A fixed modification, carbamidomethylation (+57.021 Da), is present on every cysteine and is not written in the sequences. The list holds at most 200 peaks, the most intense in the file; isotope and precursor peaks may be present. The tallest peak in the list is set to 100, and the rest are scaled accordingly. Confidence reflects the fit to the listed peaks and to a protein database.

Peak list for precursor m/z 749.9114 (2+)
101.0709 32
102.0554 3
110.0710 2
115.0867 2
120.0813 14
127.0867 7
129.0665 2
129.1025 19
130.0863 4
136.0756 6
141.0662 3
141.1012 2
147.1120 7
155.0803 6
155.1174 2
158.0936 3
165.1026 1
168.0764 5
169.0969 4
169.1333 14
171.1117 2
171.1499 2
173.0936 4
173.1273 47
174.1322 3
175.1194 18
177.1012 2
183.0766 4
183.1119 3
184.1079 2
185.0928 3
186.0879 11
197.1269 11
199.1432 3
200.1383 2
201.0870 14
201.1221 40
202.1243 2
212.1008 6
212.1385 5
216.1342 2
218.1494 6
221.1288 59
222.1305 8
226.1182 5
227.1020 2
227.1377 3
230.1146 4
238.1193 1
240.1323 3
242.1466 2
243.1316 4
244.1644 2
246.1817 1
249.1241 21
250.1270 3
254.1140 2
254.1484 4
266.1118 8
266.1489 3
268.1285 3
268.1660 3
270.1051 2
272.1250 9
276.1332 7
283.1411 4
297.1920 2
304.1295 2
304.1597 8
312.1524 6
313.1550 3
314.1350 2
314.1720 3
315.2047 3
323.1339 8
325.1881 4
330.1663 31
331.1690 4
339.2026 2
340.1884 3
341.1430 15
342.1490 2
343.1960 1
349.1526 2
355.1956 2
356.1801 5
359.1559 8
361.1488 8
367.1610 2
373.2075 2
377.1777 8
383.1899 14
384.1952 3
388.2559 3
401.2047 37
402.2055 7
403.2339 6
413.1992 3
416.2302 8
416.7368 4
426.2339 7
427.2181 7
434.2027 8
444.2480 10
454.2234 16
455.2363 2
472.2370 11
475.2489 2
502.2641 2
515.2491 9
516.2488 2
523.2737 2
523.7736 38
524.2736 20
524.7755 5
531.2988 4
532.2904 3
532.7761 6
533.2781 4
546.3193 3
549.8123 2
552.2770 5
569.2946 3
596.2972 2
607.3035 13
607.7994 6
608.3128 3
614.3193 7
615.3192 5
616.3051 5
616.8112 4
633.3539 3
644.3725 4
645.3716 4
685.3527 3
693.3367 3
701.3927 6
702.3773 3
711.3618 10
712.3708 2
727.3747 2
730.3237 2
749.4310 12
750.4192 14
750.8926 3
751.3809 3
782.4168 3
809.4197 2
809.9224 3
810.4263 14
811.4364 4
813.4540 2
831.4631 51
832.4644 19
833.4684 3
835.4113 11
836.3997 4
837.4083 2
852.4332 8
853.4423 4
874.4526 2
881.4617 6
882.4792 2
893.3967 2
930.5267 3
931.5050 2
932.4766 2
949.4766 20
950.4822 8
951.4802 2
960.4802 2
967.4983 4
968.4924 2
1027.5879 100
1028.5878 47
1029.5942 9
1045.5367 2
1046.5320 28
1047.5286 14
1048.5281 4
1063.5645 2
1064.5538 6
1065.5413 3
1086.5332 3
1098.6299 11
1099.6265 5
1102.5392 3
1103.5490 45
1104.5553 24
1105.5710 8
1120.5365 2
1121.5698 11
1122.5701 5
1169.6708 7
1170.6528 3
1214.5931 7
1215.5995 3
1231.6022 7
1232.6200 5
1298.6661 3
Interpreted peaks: 147.1120 y1; 218.1494 y2; 388.2559 y4; 546.3193 y6; 633.3539 y7; 831.4631 y9; 416.2302 y9++; 930.5267 y10; 1027.5879 y11; 1098.6299 y12; 549.8123 y12++; 1169.6708 y13; 201.1221 b2; 330.1663 b3; 401.2047 b4; 472.2370 b5; 569.2946 b6; 129.1025 y1-H2O; 130.0863 y1-NH3; 200.1383 y2-H2O; 813.4540 y9-H2O; 183.1119 b2-H2O; 312.1524 b3-H2O; 383.1899 b4-H2O; 454.2234 b5-H2O; 173.1273 a2; 373.2075 a4; 444.2480 a5; 212.1008 internal-SAA-H2O; 230.1146 internal-SAA; 240.1323 internal-AAP; 254.1140 internal-EAA-H2O; 268.1660 internal-APV; 272.1250 internal-EAA; 314.1720 internal-IEA; 339.2026 internal-AAPV; 515.2491 internal-PTSSAA; 102.0554 immonium E; 174.1322 a2 iso1; 202.1243 b2 iso1; 313.1550 b3-H2O iso1; 331.1690 b3 iso1; 384.1952 b4-H2O iso1; 402.2055 b4 iso1; 516.2488 internal-PTSSAA iso1; 832.4644 y9 iso1; 833.4684 y9 iso2; 1028.5878 y11 iso1; 1029.5942 y11 iso2; 1099.6265 y12 iso1
Best candidate: SIEAAPVPTSSAAVAK (prob. 0.99)
Mods: none
Formula: C65H111N17O23
Mass error: +2.9 ppm
Neutral mass: 1497.808 Da
Stretches of unproven order: S1-I2, P8-T9, S11-A12, A13-V14

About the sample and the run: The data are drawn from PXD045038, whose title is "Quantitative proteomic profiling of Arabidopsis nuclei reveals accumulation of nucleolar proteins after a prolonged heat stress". Species: Arabidopsis thaliana. Conditions of this sample: strain: Col-0; material: seedling nuclei; time: 15-day-old seedlings; medium: MS medium with 1% sucrose; extract: nuclear protein extract. Proteolysis: trypsin. Data acquired on Q Exactive Plus.